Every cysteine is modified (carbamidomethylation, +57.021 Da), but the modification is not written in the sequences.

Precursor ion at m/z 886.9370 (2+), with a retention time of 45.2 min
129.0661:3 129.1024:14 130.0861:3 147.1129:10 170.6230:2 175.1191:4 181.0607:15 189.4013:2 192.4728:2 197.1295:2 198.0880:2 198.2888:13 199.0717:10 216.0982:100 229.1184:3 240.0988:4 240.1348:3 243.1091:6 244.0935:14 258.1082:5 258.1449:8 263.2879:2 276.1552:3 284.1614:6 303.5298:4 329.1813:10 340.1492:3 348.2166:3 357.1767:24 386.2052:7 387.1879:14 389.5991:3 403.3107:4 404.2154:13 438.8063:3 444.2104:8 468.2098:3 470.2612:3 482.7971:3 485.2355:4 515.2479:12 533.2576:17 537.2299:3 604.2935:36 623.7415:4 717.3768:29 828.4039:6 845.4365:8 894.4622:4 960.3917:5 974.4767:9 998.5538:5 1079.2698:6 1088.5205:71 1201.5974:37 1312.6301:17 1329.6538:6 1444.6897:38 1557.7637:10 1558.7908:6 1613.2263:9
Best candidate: SQIDQLNEQLAEQEK (99%)
Modified residues: none
Molecular formula: C73H121N21O30
Precursor neutral mass: 1771.859 Da
Order not fixed by the main ion series: S1-Q2
Peak annotations: 129.1024 y1-H2O | 130.0861 y1-NH3 | 147.1129 y1 | 198.0880 b2-H2O | 199.0717 b2-NH3 | 216.0982 b2 | 229.1184 internal ID | 240.0988 internal EQ-H2O | 244.0935 internal DQ | 258.1082 internal EQ | 258.1449 y2-H2O | 276.1552 y2 | 329.1813 b3 | 357.1767 internal QID | 386.2052 y3-H2O | 387.1879 y3-NH3 | 404.2154 y3 | 444.2104 b4 | 470.2612 internal IDQL | 485.2355 internal QIDQ | 515.2479 y4-H2O | 533.2576 y4 | 604.2935 y5 | 717.3768 y6 | 828.4039 y7-NH3 | 845.4365 y7 | 974.4767 y8 | 1088.5205 y9 | 1201.5974 y10 | 1312.6301 y11-NH3 | 1329.6538 y11 | 1444.6897 y12 | 1557.7637 y13

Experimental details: Organism of origin: Schistosoma mansoni. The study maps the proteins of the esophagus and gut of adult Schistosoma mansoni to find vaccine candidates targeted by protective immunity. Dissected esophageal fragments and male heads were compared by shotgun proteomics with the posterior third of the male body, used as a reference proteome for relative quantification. Experimental condition: material: esophageal fragment; time: adult, 45 days after mouse infection. The protein sample was treated with trypsin for digestion.